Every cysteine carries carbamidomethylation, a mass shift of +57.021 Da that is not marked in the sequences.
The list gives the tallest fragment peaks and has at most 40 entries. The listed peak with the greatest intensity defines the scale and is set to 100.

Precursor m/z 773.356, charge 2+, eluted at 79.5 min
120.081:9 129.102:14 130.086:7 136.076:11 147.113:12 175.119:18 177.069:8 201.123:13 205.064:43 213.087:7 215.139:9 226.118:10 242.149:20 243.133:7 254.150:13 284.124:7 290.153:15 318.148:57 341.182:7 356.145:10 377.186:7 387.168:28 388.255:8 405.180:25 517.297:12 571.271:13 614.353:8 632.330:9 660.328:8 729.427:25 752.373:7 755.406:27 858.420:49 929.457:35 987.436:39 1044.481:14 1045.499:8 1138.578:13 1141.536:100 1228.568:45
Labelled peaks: 1141.536 -> y_11 | 318.148 -> b_3 | 858.420 -> y_8 | 1228.568 -> y_12 | 205.064 -> b_2 | 929.457 -> y_9 | 387.168 -> b_4-18 | 405.180 -> b_4 | 242.149 -> internal AGI | 290.153 -> a_3 | 129.102 -> y_1-18 | 1044.481 -> y_10 | 201.123 -> internal LS | 254.150 -> b_3-64 | 571.271 -> y_11(2+) | 517.297 -> y_5 | 147.113 -> y_1 | 632.330 -> y_6 | 388.255 -> y_4 | 177.069 -> a_2 | 341.182 -> b_4-64 | 377.186 -> a_4 | 130.086 -> y_1-17 | 284.124 -> internal PDA | 213.087 -> internal PD
Peptide call: M(ox)GLSPDAPEDEAGIK, very high
Mods: oxidation on M1
Elemental formula: C64H104N16O26S
Monoisotopic mass: 1544.7028 Da
Matched intensity: 73%
Cleavages seen: 10 of 14
Precursor neutral mass: 1544.697 Da
Residues the ladder does not order: M1-G2, P8-E9, A12-I14

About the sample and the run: Source organism: Homo sapiens. Sample details: run type: fraction series; strain: HEK293; material: cells; dose: 250 µg peptide; fraction: 01. Fragmentation was carried out by HCD.